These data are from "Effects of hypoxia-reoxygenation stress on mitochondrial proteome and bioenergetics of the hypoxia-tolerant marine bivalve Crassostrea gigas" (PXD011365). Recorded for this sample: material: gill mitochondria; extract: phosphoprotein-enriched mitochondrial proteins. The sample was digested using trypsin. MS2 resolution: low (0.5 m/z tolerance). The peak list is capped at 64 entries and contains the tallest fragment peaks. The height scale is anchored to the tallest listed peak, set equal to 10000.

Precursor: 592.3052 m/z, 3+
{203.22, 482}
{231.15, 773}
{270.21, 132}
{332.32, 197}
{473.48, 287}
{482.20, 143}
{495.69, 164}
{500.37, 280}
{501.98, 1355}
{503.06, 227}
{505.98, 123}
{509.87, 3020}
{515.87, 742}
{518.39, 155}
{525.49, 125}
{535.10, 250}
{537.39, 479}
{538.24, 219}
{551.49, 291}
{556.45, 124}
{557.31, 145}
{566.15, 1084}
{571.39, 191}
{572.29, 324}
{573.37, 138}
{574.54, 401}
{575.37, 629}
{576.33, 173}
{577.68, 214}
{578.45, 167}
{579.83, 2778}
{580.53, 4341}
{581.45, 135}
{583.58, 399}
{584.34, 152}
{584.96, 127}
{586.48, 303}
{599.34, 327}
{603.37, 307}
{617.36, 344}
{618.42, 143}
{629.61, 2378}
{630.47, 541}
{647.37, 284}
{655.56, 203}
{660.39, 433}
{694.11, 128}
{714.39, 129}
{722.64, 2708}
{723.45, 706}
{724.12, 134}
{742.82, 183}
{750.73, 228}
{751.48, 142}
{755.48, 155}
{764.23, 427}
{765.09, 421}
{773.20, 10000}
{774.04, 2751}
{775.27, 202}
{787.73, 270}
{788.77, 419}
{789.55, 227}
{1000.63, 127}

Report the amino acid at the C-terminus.
Arginine, R.

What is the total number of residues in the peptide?
The peptide has 15 residues.

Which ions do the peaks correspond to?
y5 (603.37), y7^2 (473.48), y8^2 (501.98), y9^2 (551.49), y10^2 (579.83), y11^2 (629.61), y12^2 (722.64), y13^2 (773.20), b2 (231.15), b5 (617.36), y13-H2O^3 (509.87), b5-H2O (599.34), a2 (203.22), b5+i (618.42)

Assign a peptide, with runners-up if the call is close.
TETWVGVGWRPPSFR
Chance of being right: 0.99
Also possible: none found

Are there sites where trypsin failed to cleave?
Count: 0.

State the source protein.
Uncharacterized protein (A0A8W8NIT9), residues 281 to 295; the same sequence is also encoded elsewhere (other genes: 2).

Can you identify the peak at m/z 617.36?
The ion observed at m/z 617.36 is b5. It represents the first 5 residues (TETWV), charge 1+.

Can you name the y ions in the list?
y5, y7, y8, y9, y10, y11, y12 and y13.